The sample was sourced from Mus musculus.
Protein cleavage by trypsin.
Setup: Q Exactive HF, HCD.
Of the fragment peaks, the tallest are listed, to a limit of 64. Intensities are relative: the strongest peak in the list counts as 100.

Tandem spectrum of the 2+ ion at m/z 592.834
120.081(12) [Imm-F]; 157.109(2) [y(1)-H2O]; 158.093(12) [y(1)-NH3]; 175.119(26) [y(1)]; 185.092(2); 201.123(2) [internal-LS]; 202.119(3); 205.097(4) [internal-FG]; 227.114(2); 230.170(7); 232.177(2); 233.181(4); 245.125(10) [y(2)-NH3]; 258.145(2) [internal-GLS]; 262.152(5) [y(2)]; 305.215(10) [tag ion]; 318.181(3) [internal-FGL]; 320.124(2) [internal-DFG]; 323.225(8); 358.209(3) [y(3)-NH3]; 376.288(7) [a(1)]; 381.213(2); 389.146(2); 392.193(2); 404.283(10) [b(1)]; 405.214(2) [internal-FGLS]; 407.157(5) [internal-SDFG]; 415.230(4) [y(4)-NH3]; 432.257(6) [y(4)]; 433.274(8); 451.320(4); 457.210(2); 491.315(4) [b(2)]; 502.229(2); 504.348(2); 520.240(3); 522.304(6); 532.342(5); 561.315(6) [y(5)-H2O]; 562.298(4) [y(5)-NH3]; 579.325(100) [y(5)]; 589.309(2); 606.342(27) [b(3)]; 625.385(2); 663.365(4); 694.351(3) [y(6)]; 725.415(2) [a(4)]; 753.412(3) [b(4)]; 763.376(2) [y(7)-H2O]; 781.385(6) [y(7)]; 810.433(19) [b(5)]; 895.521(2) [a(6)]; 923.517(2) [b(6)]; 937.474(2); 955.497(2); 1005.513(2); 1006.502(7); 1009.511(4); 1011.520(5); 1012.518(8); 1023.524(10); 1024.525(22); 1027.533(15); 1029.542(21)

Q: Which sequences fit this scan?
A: (+304.21)-VSDFGLSR
Reliability: 99%

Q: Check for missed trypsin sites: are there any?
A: The peptide contains none.

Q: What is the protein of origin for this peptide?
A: Ephrin type-A receptor 6 (Epha6, Q62413), residues 813 to 820 (not unique: other genes encoding it, 11).

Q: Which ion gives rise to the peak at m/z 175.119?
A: That peak, m/z 175.119, is y(1): the last residue (R), charge 1+.

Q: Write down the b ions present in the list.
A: b1, b2, b3, b4, b5 and b6.